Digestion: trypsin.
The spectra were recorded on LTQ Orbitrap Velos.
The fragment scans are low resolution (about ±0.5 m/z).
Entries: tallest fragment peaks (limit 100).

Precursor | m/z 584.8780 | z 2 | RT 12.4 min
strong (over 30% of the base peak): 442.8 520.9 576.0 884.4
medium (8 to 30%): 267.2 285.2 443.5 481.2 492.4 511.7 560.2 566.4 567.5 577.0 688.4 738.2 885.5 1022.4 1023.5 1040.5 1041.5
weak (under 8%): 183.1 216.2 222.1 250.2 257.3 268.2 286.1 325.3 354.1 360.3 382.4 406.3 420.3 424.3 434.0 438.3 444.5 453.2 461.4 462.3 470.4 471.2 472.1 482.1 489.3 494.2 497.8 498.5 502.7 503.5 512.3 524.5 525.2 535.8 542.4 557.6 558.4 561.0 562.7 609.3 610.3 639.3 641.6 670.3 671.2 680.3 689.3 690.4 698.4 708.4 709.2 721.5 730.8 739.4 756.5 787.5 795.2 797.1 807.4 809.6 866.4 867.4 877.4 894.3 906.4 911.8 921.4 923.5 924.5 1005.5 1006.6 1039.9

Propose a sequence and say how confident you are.
KGVPVKVTNVK 0.99

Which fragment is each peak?
360.3: y(3)+, 461.4: y(4)+, 560.2: y(5)+, 688.4: y(6)+, 787.5: y(7)+, 884.4: y(8)+, 442.8: y(8)++, 492.4: y(9)++, 1040.5: y(10)+, 520.9: y(10)++, 285.2: b(3)+, 481.2: b(5)+, 609.3: b(6)+, 708.4: b(7)+, 923.5: b(9)+, 1022.4: b(10)+, 542.4: y(5)-H2O+, 866.4: y(8)-H2O+, 267.2: b(3)-H2O+, 690.4: b(7)-H2O+, 511.7: b(10)++ or y(10)-H2O++, 576.0: parent-H2O++, 462.3: y(4)+ isotope, 482.1: b(5)+ isotope, 561.0: y(5)+ isotope, 610.3: b(6)+ isotope, 689.3: y(6)+ isotope, 885.5: y(8)+ isotope, 924.5: b(9)+ isotope, 1023.5: b(10)+ isotope, 1041.5: y(10)+ isotope

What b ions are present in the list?
b3, b5, b6, b7, b9 and b10.

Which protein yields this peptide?
Argininosuccinate synthase (ASS1, P00966), residues 229 to 239.